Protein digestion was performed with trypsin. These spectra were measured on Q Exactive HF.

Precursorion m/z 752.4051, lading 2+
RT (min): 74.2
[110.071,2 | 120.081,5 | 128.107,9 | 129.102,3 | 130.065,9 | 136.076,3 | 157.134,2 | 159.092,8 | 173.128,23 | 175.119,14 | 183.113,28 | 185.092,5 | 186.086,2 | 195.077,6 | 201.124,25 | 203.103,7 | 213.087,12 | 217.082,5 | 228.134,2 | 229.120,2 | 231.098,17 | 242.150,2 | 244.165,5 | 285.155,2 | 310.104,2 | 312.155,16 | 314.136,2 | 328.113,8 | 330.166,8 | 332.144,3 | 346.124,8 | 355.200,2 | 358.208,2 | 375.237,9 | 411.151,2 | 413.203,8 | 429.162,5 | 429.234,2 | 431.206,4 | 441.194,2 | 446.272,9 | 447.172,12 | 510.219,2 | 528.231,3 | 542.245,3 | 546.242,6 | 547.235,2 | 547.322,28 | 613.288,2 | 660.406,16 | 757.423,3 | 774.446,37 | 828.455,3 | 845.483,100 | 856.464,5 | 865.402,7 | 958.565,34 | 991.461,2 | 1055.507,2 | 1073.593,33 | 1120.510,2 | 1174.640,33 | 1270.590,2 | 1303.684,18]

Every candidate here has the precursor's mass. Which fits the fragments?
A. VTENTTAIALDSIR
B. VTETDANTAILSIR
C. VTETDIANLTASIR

C, i.e. VTETDIANLTASIR. In terms of matched b and y ions, the counts are 6 for A, 10 for B and 14 for C.

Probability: 99%
Labelled peaks:
a2+	173.128
y1+	175.119
b2-H2O+	183.113
int AN	186.086
b2+	201.124
int TE-CO	203.103
int TE-H2O	213.087
int TD	217.082
int NL	228.134
int DI	229.120
int TE	231.098
b3-H2O+	312.155
int TET-H2O	314.136
int ETD-H2O	328.113
b3+	330.166
int TET	332.144
int ETD	346.124
y3-NH3+	358.208
y3+	375.237
b4-H2O+	413.203
y4+	446.272
int TETD	447.172
b5-H2O+	528.231
b5+	546.242
y5+	547.322
y6+	660.406
y7-NH3+	757.423
y7+	774.446
y8-NH3+	828.455
y8+	845.483
y9+	958.565
y10+	1073.593
y11+	1174.640
y12+	1303.684